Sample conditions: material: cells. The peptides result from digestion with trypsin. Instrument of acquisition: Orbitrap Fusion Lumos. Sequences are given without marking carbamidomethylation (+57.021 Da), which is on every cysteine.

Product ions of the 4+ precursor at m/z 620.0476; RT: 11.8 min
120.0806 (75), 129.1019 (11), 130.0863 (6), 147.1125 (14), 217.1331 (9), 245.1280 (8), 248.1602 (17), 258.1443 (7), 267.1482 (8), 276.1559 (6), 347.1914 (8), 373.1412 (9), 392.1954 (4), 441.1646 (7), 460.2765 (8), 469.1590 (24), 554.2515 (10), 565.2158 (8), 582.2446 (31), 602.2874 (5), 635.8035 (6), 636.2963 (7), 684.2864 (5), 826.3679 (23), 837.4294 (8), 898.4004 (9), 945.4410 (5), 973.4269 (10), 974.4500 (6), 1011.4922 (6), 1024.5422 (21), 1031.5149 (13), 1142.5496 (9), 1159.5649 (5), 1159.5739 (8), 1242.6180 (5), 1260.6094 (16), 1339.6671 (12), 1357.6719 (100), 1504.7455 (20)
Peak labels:
y(1) +K	147.1125
y(2) +E	276.1559
y(3) +A	347.1914
y(4) +L	460.2765
y(7) +DYV	837.4294
y(9) +GH	1031.5149
y(10) +Q	1159.5739
y(11) +T	1260.6094
y(12) +P	1357.6719
y(13) +F	1504.7455
b(4)	469.1590
b(5) +I	582.2446
b(7) +PF	826.3679
b(8) +F	973.4269
y(1)-H2O	129.1019
y(1)-NH3	130.0863
y(2)-H2O	258.1443
y(10)-NH3	1142.5496
y(11)-H2O	1242.6180
y(12)-H2O	1339.6671
b(5)-NH3	565.2158
a(4)	441.1646
a(5)	554.2515
a(8)	945.4410
internal PF-CO	217.1331
internal PF	245.1280
internal PFF	392.1954
immonium F	120.0806
Peptide matches: {"NCGHIPFFFPTQGHDYVLAEK": 0.99}
Modified residues: only the fixed ones; Formula: C115H161N29O31S; Calculated mass: 2476.1634 Da; Precursor mass error: -0.8 ppm; Explained intensity: 82%; Bonds covered: 13 of 20; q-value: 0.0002; Precursor neutral mass: 2476.161 Da; Residues the ladder does not order: N1-H4, P6-F7, G13-H14, D15-V17